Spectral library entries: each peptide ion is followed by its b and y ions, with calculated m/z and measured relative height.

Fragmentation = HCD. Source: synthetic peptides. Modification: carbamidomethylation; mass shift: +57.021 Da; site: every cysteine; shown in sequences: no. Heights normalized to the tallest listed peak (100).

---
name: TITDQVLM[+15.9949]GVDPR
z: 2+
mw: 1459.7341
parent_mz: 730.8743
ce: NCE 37
ions:
- {peak_mz: 175.119, height: 7, assignment: "y1"}
- {peak_mz: 215.139, height: 9, assignment: "b2"}
- {peak_mz: 272.172, height: 100, assignment: "y2"}
- {peak_mz: 316.187, height: 2, assignment: "b3"}
- {peak_mz: 543.289, height: 3, assignment: "y5"}
- {peak_mz: 690.324, height: 2, assignment: "y6"}
- {peak_mz: 803.408, height: 4, assignment: "y7"}
- {peak_mz: 902.476, height: 2, assignment: "y8"}
- {peak_mz: 1246.610, height: 1, assignment: "y11"}

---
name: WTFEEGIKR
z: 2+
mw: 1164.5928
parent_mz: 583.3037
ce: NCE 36
ions:
- {peak_mz: 175.119, height: 38, assignment: "y1"}
- {peak_mz: 288.134, height: 14, assignment: "b2"}
- {peak_mz: 301.685, height: 1, assignment: "y5^2"}
- {peak_mz: 303.214, height: 9, assignment: "y2"}
- {peak_mz: 366.206, height: 3, assignment: "y6^2"}
- {peak_mz: 416.298, height: 3, assignment: "y3"}
- {peak_mz: 439.740, height: 10, assignment: "y7^2"}
- {peak_mz: 473.319, height: 43, assignment: "y4"}
- {peak_mz: 490.264, height: 6, assignment: "y8^2"}
- {peak_mz: 564.245, height: 1, assignment: "b4"}
- {peak_mz: 602.362, height: 48, assignment: "y5"}
- {peak_mz: 731.405, height: 51, assignment: "y6"}
- {peak_mz: 878.473, height: 100, assignment: "y7"}
- {peak_mz: 979.521, height: 59, assignment: "y8"}

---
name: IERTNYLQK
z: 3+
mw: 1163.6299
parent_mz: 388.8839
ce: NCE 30
ions:
- {peak_mz: 147.113, height: 61, assignment: "y1"}
- {peak_mz: 243.134, height: 5, assignment: "b2"}
- {peak_mz: 275.171, height: 15, assignment: "y2"}
- {peak_mz: 388.255, height: 47, assignment: "y3"}
- {peak_mz: 389.198, height: 45, assignment: "b6^2"}
- {peak_mz: 461.759, height: 26, assignment: "y7^2"}
- {peak_mz: 509.769, height: 7, assignment: "b8^2"}
- {peak_mz: 526.280, height: 100, assignment: "y8^2"}
- {peak_mz: 551.319, height: 6, assignment: "y4"}
- {peak_mz: 614.326, height: 27, assignment: "b5"}
- {peak_mz: 777.389, height: 67, assignment: "b6"}

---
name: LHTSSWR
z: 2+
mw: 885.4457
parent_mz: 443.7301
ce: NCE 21
ions:
- {peak_mz: 175.119, height: 2, assignment: "y1"}
- {peak_mz: 251.150, height: 69, assignment: "b2"}
- {peak_mz: 352.198, height: 8, assignment: "b3"}
- {peak_mz: 387.188, height: 60, assignment: "y6^2"}
- {peak_mz: 448.230, height: 2, assignment: "y3"}
- {peak_mz: 535.262, height: 15, assignment: "y4"}
- {peak_mz: 636.310, height: 100, assignment: "y5"}
- {peak_mz: 773.369, height: 2, assignment: "y6"}

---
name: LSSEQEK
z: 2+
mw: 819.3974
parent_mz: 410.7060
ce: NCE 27
ions:
- {peak_mz: 147.113, height: 5, assignment: "y1"}
- {peak_mz: 201.123, height: 17, assignment: "b2"}
- {peak_mz: 276.155, height: 5, assignment: "y2"}
- {peak_mz: 404.214, height: 6, assignment: "y3"}
- {peak_mz: 533.257, height: 4, assignment: "y4"}
- {peak_mz: 620.289, height: 65, assignment: "y5"}
- {peak_mz: 707.321, height: 100, assignment: "y6"}